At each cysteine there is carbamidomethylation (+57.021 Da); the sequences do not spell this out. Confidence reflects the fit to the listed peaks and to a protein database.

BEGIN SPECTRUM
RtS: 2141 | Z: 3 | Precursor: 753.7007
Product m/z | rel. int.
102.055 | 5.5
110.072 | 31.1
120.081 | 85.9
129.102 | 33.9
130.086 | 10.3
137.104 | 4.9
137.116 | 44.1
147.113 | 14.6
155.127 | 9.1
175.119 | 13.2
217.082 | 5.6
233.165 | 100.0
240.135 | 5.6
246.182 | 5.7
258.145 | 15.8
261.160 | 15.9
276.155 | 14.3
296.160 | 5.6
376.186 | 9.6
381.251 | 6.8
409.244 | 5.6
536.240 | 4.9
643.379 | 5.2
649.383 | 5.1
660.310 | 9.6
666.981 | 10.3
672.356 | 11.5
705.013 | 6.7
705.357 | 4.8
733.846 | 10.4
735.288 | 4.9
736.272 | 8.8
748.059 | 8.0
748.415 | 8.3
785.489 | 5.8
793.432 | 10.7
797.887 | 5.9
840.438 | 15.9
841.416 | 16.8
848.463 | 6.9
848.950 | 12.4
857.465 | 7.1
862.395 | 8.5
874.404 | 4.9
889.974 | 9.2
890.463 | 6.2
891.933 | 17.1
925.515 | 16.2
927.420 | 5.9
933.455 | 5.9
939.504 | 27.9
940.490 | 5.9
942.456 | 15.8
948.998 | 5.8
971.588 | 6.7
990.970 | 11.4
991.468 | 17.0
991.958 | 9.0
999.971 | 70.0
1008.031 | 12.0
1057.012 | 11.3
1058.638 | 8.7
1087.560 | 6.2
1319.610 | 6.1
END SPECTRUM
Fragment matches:
147.113	y1 +K
276.155	y2 +E
536.240	y4 +ME
1319.610	y11
660.310	y11++
733.846	y12++ +F
797.887	y13++ +K
841.416	y14++ +S
891.933	y15++ +T
942.456	y16++ +T
999.971	y17++ +D
666.981	y17+++
261.160	b2 +FI
376.186	b3 +D
940.490	b8
129.102	y1-H2O
130.086	y1-NH3
258.145	y2-H2O
933.455	y16-H2O++
990.970	y17-H2O++
991.468	y17-NH3++
233.165	a2
217.082	DT internal
102.055	imm. E
110.072	imm. H
120.081	imm. F
Ranked matches:
1) FIDTTSKFGHGRFQTMEEK: 99%
Molecular formula: C100H151N27O31S
Precursor error: +0.6 ppm
Bonds covered: 10 of 18
Organism: Homo sapiens

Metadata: This one is from Homo sapiens. Sample conditions: material: cell lysate; method: SILAC, Q Exactive; silac pair: MCF-10A vs MCF-7. The sample was digested using trypsin. Note that fragmentation was by HCD.